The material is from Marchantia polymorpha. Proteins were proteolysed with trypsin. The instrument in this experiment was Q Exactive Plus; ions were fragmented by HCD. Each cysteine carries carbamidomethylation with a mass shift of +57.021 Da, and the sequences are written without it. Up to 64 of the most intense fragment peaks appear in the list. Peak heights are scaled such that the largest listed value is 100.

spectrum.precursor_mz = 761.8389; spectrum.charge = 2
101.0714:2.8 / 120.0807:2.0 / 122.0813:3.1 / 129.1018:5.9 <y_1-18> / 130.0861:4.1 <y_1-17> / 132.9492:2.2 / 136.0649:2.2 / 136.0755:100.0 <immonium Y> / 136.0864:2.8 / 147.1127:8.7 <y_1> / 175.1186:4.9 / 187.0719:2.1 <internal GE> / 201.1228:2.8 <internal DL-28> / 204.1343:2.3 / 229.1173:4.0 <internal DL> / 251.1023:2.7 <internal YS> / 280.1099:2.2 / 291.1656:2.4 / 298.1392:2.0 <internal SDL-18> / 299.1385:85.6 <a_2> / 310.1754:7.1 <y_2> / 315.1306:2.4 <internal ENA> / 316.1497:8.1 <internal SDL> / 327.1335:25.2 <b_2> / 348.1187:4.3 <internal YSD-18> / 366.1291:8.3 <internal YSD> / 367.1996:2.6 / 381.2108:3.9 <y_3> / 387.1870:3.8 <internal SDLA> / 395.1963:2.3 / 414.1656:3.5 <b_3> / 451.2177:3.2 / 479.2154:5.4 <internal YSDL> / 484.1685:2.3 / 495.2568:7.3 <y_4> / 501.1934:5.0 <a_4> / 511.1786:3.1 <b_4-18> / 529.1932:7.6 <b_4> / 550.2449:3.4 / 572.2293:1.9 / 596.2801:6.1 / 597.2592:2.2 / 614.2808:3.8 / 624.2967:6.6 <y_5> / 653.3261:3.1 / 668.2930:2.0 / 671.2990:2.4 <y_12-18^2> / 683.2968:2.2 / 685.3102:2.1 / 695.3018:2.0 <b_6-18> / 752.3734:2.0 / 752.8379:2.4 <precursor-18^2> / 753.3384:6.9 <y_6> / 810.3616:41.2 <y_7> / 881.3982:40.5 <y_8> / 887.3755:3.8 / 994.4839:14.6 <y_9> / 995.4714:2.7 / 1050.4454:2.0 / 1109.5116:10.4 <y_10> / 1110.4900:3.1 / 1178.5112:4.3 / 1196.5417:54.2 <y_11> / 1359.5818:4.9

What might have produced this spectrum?
YYSDLAGEENAYK
Confidence: 99%

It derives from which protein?
Uncharacterized protein (AXG93_4831s1300, A0A176W8F7), residues 176 to 188.

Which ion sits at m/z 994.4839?
mz=994.4839; ion=y_9; description=the last 9 residues (LAGEENAYK), charge 1+

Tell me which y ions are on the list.
y1, y2, y3, y4, y5, y6, y7, y8, y9, y10 and y11.